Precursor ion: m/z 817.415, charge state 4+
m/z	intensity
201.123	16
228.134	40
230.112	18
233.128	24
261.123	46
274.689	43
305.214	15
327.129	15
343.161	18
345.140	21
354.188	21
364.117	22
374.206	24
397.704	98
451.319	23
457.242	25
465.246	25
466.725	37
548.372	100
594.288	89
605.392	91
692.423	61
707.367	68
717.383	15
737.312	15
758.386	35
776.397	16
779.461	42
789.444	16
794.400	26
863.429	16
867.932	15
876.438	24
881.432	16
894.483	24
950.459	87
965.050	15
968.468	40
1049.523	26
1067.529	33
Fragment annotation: {"int(LS)": 201.12, "int(VQ)": 228.13, "int(QT)": 230.11, "int(PY-CO)": 233.13, "int(PY)": 261.12, "y2++": 274.69, "tag ion": 305.21, "int(QTD-H2O)": 327.13, "int(DIN)": 343.16, "int(QTD)": 345.14, "int(TM[+15.9949]D)": 364.12, "int(LPY)": 374.21, "y1+": 451.32, "b1+": 465.25, "y2+": 548.37, "b2+": 594.29, "y3+": 605.39, "y4+": 692.42, "b3+": 707.37, "int(PYLTM[+15.9949]D)": 737.31, "y11++": 758.39, "b4-H2O+": 776.40, "y5+": 779.46, "b4+": 794.40, "b5-H2O+": 863.43, "b5+": 881.43, "y6+": 894.48, "b6-H2O+": 950.46, "b6+": 968.47, "b7-H2O+": 1049.52, "b7+": 1067.53}
Possible peptides:
#1 [+304.2071]-C[+57.0215]ELSSSVQTDINLPYLTM[+15.9949]DSSGPK[+304.2071], probability 99%
PTMs: a TMTpro tag on the N-terminus, carbamidomethylation on C1, oxidation on M18 and a TMTpro tag on K24; Chemical formula: C127[13C]14H230N30[15N]4O49S2; Share of listed intensity explained: 81%; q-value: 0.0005; Source protein: Stress-70 protein, mitochondrial (HSPA9, P38646); Position in protein: 317-340; Organism: Homo sapiens

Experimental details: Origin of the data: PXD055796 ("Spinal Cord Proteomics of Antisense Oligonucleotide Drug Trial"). Source species: Homo sapiens. The sample: run type: fraction series; material: spinal cord tissue; extract: high-pH reversed-phase peptide fraction; fraction: 87. Protease: trypsin. Instrument = Orbitrap Astral; fragmentation = HCD.